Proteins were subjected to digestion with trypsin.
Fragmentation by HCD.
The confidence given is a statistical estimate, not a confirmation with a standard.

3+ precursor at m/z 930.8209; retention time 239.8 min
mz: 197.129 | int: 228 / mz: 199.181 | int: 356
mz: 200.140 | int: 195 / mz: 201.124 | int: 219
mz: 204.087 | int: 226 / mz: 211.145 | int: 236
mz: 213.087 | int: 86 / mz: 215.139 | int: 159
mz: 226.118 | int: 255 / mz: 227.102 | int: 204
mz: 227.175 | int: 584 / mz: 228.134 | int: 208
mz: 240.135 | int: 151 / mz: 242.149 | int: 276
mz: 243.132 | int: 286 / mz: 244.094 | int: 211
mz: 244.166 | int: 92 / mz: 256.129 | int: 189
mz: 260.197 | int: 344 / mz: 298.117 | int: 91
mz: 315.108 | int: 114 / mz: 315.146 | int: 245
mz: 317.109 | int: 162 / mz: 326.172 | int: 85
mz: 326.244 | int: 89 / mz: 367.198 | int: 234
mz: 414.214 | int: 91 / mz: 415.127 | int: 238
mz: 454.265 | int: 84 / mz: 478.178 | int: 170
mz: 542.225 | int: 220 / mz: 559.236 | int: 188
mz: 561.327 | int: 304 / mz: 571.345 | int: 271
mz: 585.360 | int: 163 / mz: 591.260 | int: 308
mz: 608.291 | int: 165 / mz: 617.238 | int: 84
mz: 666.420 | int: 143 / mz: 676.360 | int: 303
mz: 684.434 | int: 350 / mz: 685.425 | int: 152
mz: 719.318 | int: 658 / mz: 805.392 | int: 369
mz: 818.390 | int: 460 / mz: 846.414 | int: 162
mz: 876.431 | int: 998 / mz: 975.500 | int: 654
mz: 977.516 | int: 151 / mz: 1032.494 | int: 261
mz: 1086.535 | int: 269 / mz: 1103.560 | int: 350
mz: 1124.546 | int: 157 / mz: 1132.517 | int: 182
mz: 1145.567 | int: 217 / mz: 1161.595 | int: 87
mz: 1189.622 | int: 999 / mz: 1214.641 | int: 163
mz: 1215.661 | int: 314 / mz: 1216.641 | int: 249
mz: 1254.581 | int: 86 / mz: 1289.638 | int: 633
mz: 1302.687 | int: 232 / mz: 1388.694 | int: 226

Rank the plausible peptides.
LLVTSGLPGC(cam)YLQVWQVAEDSDVIK
How sure: 99%

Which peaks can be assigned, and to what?
260.197 y(2); 561.327 y(5); 805.392 y(7); 876.431 y(8); 975.500 y(9); 1103.560 y(10); 1289.638 y(11); 1388.694 y(12); 227.175 b(2); 326.244 b(3); 571.345 b(6); 684.434 b(7); 1161.595 b(11); 1086.535 y(10)-17; 666.420 b(7)-18; 199.181 a(2); 414.214 int QVW; 478.178 int PGC(cam)Y; 591.260 int PGC(cam)YL; 719.318 int PGC(cam)YLQ

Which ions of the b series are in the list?
b2, b3, b6, b7 and b11.

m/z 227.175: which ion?
Peak at m/z 227.175, assigned b(2): the first 2 residues (LL), charge 1+.